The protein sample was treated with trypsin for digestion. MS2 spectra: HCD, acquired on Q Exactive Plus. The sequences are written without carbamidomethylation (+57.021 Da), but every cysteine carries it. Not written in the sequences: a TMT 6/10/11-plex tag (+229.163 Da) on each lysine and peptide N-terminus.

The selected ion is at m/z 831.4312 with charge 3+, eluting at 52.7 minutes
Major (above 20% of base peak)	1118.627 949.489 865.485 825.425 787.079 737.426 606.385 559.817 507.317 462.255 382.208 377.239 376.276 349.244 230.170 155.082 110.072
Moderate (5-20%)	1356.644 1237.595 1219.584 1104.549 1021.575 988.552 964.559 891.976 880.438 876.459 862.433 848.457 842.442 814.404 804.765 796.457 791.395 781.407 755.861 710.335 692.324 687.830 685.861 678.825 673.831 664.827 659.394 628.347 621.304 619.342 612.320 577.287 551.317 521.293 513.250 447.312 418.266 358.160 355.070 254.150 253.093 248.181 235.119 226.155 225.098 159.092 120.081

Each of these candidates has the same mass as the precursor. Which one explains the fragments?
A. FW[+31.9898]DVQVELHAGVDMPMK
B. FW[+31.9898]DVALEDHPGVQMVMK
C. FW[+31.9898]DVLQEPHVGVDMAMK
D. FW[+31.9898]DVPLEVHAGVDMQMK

B, which is FW[+31.9898]DVALEDHPGVQMVMK. Match counts for b and y ions: 7 for A, 20 for B, 8 for C and 7 for D.

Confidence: strong
Peak identities: y1 376.276 | y2 507.317 | y3 606.385 | y4 737.426 | y5 865.485 | y6 964.559 | y7 1021.575 | y8 1118.627 | y8²⁺ 559.817 | y9²⁺ 628.347 | y10²⁺ 685.861 | y13²⁺ 842.442 | y14²⁺ 891.976 | y15²⁺ 949.489 | b1 377.239 | b3 710.335 | b5 880.438 | b8 1237.595 | b9²⁺ 687.830 | b12²⁺ 814.404 | y5-NH3 848.457 | b3-H2O 692.324 | b4-H2O 791.395 | b5-H2O 862.433 | b7-H2O 1104.549 | b8-H2O 1219.584 | b9-H2O 1356.644 | b9-H2O²⁺ 678.825 | b11-H2O²⁺ 755.861 | a1 349.244 | prec-H2O³⁺ 825.425 | internal PG 155.082 | internal DH-CO 225.098 | internal HP 235.119 | internal DH 253.093 | internal PGV 254.150 | internal LED 358.160 | internal PGVQ 382.208 | internal PGVQM 513.250 | internal PGVQMV 612.320 | immonium H 110.072 | immonium F 120.081 | immonium W 159.092 | whole tag 230.170